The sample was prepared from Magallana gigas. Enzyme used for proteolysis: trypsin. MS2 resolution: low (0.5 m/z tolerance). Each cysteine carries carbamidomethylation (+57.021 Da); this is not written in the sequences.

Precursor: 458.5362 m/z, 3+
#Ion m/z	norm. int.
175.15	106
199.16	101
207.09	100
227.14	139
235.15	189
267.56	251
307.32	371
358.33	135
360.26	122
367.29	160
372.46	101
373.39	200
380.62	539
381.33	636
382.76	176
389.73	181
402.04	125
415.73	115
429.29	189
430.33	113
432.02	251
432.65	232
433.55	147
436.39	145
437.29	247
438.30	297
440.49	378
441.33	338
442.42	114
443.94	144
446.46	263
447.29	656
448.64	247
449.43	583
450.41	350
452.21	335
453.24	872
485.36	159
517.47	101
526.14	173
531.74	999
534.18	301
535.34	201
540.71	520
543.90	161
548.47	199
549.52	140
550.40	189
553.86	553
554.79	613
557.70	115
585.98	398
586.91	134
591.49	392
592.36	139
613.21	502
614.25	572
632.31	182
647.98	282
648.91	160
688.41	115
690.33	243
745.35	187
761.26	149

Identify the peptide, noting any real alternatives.
THFVEFCYDR
Reliability: firm
Other candidates: none

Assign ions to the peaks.
453.24: y3; 381.33: b6^2+; 614.25: b5; 380.62: y5^2+; 613.21: y4; 307.32: y4^2+ or b5^2+; 485.36: b4; 761.26: b6; 175.15: y1

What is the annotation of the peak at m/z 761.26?
m/z 761.26: b6, the first 6 residues (THFVEF), charge 1+.

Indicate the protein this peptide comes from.
Uncharacterized protein (A0A8W8IM57), residues 57 to 66 (not unique: other genes encoding it, 10).

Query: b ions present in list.
b4, b5 and b6.